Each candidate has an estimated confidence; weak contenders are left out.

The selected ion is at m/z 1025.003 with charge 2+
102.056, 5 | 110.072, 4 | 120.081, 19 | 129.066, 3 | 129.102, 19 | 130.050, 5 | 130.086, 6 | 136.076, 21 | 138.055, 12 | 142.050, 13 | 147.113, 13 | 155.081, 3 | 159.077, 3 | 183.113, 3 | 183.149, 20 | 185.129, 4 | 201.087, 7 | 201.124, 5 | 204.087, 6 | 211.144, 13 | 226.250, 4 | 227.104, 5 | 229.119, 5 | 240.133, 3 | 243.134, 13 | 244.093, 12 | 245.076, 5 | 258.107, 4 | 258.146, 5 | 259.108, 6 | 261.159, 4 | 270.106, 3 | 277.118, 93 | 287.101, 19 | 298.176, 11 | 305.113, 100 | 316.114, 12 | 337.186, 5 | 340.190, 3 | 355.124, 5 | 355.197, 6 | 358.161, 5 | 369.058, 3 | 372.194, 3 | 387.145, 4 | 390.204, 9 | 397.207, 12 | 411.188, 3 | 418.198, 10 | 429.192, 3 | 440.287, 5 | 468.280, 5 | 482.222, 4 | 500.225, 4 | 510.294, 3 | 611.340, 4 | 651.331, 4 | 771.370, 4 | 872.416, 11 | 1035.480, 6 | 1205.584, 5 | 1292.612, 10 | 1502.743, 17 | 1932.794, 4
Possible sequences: {"[+42.0106]-DFLEPLSGLYTC[+57.0215]TLSYK": "99%"}
Chemical formula: C94H141N19O30S
Organism: Homo sapiens
Stretches of unproven order: D1-F2, P5-L6, G8-L9, S15-Y16
Fragment annotation: 102.056 immonium E, 120.081 immonium F, 129.102 y1-H2O+, 130.050 a1+, 130.086 y1-NH3+, 136.076 immonium Y, 147.113 y1+, 183.113 int LS-H2O, 183.149 int PL-CO, 201.124 int LS, 211.144 int PL, 227.104 int EP, 240.133 int LSG-H2O, 243.134 int LE, 258.146 int LSG, 261.159 int FL, 277.118 a2+, 287.101 b2-H2O+, 298.176 int PLS, 305.113 b2+, 355.197 int PLSG, 390.204 a3+, 397.207 y3+, 418.198 b3+, 468.280 int PLSGL, 510.294 y4+, 611.340 y5+, 771.370 y6+, 872.416 y7+, 1035.480 y8+, 1205.584 y10+, 1292.612 y11+, 1502.743 y13+

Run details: The sample was sourced from Homo sapiens. Recorded for this sample: material: ejaculated spermatozoa. Proteins were digested with trypsin. Method used for fragmentation: HCD.